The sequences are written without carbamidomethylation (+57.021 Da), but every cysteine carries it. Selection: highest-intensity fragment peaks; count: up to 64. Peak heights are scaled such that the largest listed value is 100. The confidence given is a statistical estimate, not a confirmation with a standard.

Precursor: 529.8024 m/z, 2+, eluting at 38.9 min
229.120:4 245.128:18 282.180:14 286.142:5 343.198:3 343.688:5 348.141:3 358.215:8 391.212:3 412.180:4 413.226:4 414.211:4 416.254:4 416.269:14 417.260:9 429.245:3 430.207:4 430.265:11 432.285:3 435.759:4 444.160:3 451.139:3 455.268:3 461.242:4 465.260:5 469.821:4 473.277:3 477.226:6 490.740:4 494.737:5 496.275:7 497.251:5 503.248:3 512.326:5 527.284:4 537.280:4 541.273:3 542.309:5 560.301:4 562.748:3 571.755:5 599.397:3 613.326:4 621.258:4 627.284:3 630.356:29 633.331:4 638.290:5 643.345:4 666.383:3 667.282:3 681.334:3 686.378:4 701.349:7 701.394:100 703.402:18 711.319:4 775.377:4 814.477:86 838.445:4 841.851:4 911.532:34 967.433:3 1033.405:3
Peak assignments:
y6	630.356
y7	701.394
y8	814.477
y9	911.532
b2	245.128
b3	358.215
b4	429.245
b6	643.345
y6-17	613.326
int(DL)	229.120
int(PIA)	282.180
int(AVD)	286.142
int(PIAVD)	496.275
Interpretation: FPIAVDLGAR
Estimated confidence: very high, 99%
Mods: none
Cleavages seen: 5 of 9
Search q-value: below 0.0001
Observed mass: 1057.590 Da
Order not shown by the fragments: V5-D6, L7-R10

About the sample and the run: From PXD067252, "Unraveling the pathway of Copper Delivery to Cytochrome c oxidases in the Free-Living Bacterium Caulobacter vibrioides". Sample origin: Caulobacter vibrioides NA1000. Washed cell pellets lysed by pressure disruption with 0.01% SDS; FASP with DTT/iodoacetamide and overnight trypsin digestion; nanoElute C18 25 cm nano-LC coupled to timsTOF Pro, DDA-PASEF, Mascot search. Sample conditions: strain: NA1000; material: whole cells. The proteins were cleaved with trypsin. Acquisition was done on timsTOF Pro.